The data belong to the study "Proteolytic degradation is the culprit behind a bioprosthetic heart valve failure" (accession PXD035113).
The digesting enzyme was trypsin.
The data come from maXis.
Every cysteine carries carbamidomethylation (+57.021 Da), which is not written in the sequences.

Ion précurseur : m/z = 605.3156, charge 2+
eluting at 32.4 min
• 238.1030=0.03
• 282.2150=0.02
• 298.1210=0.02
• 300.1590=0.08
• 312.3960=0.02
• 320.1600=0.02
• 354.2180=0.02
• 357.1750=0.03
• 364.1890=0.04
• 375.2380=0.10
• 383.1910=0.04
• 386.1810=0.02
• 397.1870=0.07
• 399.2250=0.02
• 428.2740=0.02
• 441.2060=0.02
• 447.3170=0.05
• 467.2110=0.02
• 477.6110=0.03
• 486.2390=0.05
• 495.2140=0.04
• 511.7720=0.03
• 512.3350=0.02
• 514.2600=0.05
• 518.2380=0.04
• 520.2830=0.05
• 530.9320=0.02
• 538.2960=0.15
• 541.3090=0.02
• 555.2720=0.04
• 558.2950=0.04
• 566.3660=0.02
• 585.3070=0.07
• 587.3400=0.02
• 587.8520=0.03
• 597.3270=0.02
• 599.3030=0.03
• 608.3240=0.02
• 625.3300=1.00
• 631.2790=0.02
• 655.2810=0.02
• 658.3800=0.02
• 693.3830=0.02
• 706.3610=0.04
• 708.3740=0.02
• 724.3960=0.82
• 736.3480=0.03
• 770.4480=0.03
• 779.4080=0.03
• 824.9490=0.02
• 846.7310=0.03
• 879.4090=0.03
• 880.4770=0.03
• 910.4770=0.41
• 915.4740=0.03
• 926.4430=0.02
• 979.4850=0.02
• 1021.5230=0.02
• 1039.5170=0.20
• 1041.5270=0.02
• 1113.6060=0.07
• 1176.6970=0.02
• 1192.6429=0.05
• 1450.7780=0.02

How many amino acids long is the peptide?
Number of residues: 11.

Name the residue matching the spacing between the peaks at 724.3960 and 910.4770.
Delta = 186.0810; match: tryptophan (W) (residue mass 186.0793).

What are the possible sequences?
  GLEWVSVIYSG - highly likely, 90%

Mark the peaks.
538.2960 (y5), 625.3300 (y6 +S), 724.3960 (y7 +V), 910.4770 (y8 +W), 1039.5170 (y9 +E), 300.1590 (b3 +GLE), 486.2390 (b4 +W), 585.3070 (b5 +V), 520.2830 (y5-H2O), 1021.5230 (y9-H2O), 364.1890 (int(IYS))

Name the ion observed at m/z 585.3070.
The peak at m/z 585.3070 comes from b5, that is, the first 5 residues (GLEWV), charge 1+.